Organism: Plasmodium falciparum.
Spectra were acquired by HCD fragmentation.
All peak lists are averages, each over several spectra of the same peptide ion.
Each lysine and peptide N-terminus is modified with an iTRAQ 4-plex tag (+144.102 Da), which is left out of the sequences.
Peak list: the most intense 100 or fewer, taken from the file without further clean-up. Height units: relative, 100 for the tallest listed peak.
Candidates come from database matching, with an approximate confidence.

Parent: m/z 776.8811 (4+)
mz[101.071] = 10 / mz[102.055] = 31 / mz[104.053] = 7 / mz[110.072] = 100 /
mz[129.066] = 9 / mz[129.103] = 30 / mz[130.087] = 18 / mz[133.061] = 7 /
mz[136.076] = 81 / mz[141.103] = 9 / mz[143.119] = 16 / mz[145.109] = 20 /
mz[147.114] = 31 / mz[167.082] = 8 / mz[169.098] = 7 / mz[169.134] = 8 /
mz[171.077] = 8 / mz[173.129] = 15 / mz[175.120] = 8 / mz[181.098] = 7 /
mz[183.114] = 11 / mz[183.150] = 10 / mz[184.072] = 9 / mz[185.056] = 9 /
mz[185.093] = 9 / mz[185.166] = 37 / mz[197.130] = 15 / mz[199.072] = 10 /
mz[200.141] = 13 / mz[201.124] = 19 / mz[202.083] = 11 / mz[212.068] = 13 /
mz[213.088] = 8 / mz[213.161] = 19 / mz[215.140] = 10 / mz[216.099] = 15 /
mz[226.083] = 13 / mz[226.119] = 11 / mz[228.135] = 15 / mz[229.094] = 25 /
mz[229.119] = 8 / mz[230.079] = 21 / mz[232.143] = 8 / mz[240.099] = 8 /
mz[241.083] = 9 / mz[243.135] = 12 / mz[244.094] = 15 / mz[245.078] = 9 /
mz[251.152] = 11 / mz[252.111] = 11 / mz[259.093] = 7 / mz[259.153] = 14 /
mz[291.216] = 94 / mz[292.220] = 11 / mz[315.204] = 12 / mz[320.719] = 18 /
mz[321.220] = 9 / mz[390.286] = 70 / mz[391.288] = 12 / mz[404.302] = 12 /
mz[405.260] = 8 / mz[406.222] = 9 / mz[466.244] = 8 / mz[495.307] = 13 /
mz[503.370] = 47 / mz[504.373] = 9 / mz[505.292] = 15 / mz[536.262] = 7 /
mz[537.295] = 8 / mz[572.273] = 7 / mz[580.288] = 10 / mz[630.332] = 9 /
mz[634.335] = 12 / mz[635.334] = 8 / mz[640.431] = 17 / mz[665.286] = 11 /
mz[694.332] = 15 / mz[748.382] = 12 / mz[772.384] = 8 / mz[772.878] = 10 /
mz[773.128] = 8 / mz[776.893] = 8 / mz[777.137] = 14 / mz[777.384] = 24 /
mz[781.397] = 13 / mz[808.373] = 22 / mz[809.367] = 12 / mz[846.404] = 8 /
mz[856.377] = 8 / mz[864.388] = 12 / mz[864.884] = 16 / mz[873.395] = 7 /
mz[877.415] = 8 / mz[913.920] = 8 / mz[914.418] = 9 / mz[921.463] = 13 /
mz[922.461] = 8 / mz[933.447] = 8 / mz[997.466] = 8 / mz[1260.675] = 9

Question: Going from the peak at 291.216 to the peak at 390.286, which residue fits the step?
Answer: The residue matching the gap of 99.070 is valine (V), residue mass 99.068.

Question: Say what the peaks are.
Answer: E immonium = 102.055; H immonium = 110.072; tag ion = 145.109; b1 = 232.143; y1 = 291.216; y1 isotope = 292.220; y4++ = 320.719; y4++ isotope = 321.220; y2 = 390.286; y2 isotope = 391.288; b3 = 466.244; y3 = 503.370; y3 isotope = 504.373; b4 = 580.288; y4 = 640.431; b5 = 694.332; p-H2O++++ = 772.384; p++++ = 776.893; p++++ isotope = 777.137; p++++ 2nd isotope = 777.384; b6 = 808.373; b6 isotope = 809.367; b15-H2O++ = 864.388; b15-NH3++ = 864.884; b15++ = 873.395; b16-H2O++ = 913.920; b16-H2O++ isotope = 914.418; b7 = 921.463; b7 isotope = 922.461; y9 = 1260.675

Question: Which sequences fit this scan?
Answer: SSFNNNINNSHNNGSVFEETNHIVK 0.99

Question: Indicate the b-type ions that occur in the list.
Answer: b1, b3, b4, b5, b6, b7 and b15.